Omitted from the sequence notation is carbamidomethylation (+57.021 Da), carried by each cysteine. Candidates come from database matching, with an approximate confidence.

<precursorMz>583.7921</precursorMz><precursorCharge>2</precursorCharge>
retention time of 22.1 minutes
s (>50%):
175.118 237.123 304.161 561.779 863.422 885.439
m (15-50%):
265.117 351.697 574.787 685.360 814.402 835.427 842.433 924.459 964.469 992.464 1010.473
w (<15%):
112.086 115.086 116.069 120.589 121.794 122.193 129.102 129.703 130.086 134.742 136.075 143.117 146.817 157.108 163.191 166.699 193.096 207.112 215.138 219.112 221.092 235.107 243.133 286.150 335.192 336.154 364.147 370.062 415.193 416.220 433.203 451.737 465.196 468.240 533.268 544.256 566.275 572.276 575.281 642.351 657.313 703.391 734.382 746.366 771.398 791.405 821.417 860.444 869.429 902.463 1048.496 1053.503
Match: TYAEIREER (high)
Formula: C49H79N15O18; Share of listed intensity explained: 78%; Bonds covered: 7 of 8; Source protein: SusC-like TonB-dependent receptor (Fjoh_0403, A5FMY7); Protein positions: 525-533; Species: Flavobacterium johnsoniae; Measured neutral mass: 1165.570 Da
Peaks accounted for: 112.086: imm. R-NH3, 136.075: imm. Y, 157.108: y1-H2O, 175.118: y1, 207.112: int YA-CO, 215.138: int EI-CO, 235.107: int YA, 237.123: a2, 243.133: int EI, 265.117: b2, 286.150: y2-H2O, 304.161: y2, 336.154: b3, 351.697: y5++, 364.147: int YAE, 415.193: y3-H2O, 416.220: y6++, 433.203: y3, 451.737: y7++, 465.196: b4, 533.268: y8++, 572.276: y4-NH3, 574.787: precursor-H2O++, 575.281: precursor-NH3++, 685.360: y5-NH3, 734.382: b6, 814.402: y6-NH3, 835.427: a7, 863.422: b7, 885.439: y7-NH3, 902.463: y7, 964.469: a8, 992.464: b8, 1048.496: y8-NH3

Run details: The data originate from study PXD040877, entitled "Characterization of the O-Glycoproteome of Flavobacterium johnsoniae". Source species: Flavobacterium johnsoniae UW101. The digestion used trypsin. The data come from Orbitrap Fusion Lumos.